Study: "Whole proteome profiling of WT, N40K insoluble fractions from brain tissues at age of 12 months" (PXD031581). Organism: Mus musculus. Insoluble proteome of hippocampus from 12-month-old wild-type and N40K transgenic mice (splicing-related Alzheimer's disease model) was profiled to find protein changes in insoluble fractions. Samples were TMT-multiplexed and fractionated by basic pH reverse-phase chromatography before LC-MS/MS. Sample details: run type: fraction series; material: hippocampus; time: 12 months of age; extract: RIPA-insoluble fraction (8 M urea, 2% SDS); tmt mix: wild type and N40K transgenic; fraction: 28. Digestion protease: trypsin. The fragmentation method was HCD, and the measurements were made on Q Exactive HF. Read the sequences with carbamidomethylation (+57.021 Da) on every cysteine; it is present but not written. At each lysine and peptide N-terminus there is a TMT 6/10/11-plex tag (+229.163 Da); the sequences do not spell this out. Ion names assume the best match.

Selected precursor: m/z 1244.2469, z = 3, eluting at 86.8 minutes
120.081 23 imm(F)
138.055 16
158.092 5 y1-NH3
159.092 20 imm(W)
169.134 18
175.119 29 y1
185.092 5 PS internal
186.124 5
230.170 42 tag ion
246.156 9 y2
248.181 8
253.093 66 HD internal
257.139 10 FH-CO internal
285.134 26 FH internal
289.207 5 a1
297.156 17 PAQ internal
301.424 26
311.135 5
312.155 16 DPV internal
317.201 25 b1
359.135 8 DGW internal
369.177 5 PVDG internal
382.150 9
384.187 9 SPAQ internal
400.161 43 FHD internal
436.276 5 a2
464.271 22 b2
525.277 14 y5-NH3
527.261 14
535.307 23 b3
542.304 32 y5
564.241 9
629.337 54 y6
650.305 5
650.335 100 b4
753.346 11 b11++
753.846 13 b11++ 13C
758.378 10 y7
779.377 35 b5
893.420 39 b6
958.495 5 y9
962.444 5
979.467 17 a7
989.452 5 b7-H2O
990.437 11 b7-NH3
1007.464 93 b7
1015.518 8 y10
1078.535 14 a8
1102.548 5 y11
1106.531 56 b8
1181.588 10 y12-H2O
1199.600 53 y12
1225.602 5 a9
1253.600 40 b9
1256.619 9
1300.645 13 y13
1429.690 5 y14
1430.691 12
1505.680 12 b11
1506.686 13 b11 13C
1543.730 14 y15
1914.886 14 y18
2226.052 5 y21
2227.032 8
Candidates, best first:
1) SFADENNVFHDPVDGWQNETPSGSLESPAQAR (confidence 99%)
Mods: only the fixed ones | Precursor mass error: +1.5 ppm | Observed mass: 3729.719 Da | Residues whose order the peaks leave open: H10-D11, P12-D14, G15-Q17, S24-L25, P28-Q30